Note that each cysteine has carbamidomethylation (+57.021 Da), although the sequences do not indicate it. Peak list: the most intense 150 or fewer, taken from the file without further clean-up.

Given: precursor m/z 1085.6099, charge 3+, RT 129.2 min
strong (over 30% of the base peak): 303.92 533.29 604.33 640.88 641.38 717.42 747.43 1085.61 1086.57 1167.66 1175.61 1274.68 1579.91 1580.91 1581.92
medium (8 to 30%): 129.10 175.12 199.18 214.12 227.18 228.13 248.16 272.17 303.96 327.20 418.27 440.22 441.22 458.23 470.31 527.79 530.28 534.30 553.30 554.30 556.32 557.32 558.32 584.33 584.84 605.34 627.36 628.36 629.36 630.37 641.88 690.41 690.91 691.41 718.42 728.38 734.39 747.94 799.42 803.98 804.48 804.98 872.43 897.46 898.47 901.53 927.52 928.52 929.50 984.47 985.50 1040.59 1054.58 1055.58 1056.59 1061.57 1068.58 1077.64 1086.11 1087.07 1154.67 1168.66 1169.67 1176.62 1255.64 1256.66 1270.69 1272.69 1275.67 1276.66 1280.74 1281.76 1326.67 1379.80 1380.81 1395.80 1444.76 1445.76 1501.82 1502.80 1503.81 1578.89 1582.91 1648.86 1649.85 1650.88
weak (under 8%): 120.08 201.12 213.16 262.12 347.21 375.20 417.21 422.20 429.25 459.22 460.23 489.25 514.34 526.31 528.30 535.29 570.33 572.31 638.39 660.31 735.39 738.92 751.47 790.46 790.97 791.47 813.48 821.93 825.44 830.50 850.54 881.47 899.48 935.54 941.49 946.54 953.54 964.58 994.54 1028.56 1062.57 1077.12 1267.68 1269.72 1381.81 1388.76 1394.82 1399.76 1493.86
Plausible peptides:
* LLTSDPKVEAILVNIFGGIVNCAIIAN(deam)GITK (high, 99%)
Molecular formula: C147H248N36O44S; Precursor mass error: +2.5 ppm; Matched intensity: 50%; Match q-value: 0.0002; Protein: Succinate--CoA ligase [GDP-forming] subunit beta, mitochondrial (Suclg2, Q9Z2I8); Protein's organism: Mus musculus; Residues the ladder does not order: T3-D5, P6-A10, G17-I19, G28-I29, T30-K31
Ions assigned:
1085.61  precursor+++
604.33  y6
717.42  y7
640.88  b12++
533.29  y5
641.38  b12++ isotope
1167.66  b11
1175.61  y11
1274.68  y12
747.43  b14++
803.98  b15++
1168.66  b11 isotope
747.94  b14++ isotope
584.33  b11++
690.41  b13++
327.20  int. LVN
690.91  b13++ isotope
1501.82  y15
1176.62  y11 isotope
248.16  y2
418.27  y4
605.34  y6 isotope
1280.74  b12
584.84  b11++ isotope
1648.86  y16
1061.57  y10
527.79  b10++
804.48  b15++ isotope
804.98  b15++ 2nd isotope
901.53  y9
718.42  y7 isotope
1054.58  b10
530.28  b5
1256.66  y12-H2O
227.18  b2
1379.80  b13
214.12  int. VN
691.41  b13++ 2nd isotope
1380.81  b13 isotope
1055.58  b10 isotope
534.30  y5 isotope
199.18  a2
129.10  y1-H2O
228.13  int. NI
929.50  y18-H2O++
1169.67  b11 2nd isotope
213.16  int. LV
201.12  y4-NH3++
738.92  b14-NH3++
1269.72  b24++
1493.86  b14
528.30  b10++ isotope
813.48  y8-NH3
830.50  y8
120.08  immonium F
1062.57  y10 isotope
1381.81  b13 2nd isotope

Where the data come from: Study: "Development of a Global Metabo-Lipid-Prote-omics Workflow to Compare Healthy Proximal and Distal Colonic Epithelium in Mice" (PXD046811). This sample is of Mus musculus origin. Sample details: genotype: wild type; health: healthy. The protein sample was treated with trypsin for digestion. Data were collected with HCD fragmentation on Q Exactive HF-X.